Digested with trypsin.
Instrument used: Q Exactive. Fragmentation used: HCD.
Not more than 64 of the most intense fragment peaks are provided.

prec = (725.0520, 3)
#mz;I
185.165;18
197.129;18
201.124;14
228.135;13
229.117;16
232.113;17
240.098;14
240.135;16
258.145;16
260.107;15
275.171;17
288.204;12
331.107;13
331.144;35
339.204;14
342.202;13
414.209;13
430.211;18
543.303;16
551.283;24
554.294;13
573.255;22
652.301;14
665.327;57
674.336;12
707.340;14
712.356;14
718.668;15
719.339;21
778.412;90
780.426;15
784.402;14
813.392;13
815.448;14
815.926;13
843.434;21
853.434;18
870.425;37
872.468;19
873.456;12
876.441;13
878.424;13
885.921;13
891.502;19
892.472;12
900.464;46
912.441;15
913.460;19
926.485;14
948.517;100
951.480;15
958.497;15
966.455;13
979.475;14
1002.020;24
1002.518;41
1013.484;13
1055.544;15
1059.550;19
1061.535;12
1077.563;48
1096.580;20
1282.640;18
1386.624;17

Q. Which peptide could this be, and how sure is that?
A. AVC(cam)VLKGDGPVQ(deam)GIINFEQK
Posterior probability: 99%

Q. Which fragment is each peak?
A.
ion	m/z
y2 +QK	275.171
y4 +FE	551.283
y5 +N	665.327
y6 +I	778.412
y7 +I	891.502
y8 +G	948.517
y9 +Q(deam)	1077.563
y15(2+)	815.926
y16(2+) +L	872.468
y18(2+) +C(cam)V	1002.020
b3 +AVC(cam)	331.144
b4 +V	430.211
b5 +L	543.303
b8 +KGD	843.434
b9 +G	900.464
b11 +PV	1096.580
b13 +Q(deam)G	1282.640
y2-17	258.145
y9-18	1059.550
a8	815.448
int PV	197.129
int VQ(deam)-28	201.124
int IN	228.135
int VQ(deam)	229.117
int VC(cam)-28	232.113
int VC(cam)	260.107
y18(2+) 13C	1002.518

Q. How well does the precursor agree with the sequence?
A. The theoretical m/z is 725.0489, which gives an error of +4.3 ppm.